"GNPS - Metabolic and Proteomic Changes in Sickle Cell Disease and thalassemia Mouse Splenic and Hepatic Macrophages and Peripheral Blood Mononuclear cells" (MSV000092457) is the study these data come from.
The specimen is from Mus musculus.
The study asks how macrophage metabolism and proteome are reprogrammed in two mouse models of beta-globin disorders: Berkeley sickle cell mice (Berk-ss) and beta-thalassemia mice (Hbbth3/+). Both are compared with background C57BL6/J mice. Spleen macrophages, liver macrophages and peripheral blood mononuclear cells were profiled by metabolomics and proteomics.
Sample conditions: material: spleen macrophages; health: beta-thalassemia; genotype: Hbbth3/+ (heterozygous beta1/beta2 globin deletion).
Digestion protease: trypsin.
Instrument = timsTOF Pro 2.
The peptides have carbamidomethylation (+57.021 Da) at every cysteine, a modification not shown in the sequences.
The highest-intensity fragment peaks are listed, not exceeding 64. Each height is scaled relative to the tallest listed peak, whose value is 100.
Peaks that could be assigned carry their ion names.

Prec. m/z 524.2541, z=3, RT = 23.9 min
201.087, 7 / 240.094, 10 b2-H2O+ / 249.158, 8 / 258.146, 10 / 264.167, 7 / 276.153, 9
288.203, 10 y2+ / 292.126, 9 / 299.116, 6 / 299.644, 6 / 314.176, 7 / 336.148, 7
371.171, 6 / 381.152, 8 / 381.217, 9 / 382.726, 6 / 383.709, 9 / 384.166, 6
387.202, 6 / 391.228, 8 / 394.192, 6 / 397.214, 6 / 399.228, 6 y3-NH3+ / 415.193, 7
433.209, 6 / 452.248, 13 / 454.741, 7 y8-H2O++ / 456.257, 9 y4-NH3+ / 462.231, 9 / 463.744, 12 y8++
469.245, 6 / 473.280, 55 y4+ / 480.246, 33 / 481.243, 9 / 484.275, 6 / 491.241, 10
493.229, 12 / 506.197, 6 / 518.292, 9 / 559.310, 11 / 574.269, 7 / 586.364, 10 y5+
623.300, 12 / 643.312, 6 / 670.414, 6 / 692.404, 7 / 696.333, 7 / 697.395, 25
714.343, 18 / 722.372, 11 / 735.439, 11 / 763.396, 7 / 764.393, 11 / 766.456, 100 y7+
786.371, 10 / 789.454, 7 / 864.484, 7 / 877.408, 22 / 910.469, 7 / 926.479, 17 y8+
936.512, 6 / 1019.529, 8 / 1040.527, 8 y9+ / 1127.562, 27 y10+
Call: EQWSNCPT[Dehydrated]IGQIR (confidence 0.90)
Modifications: dehydration on T8
Chemical formula: C67H103N21O21S
Precursor error: +3.0 ppm
Cleavages seen: 7 of 12
Source protein: Cathepsin B (Ctsb, P10605)
Organism: Mus musculus
Observed mass: 1569.740 Da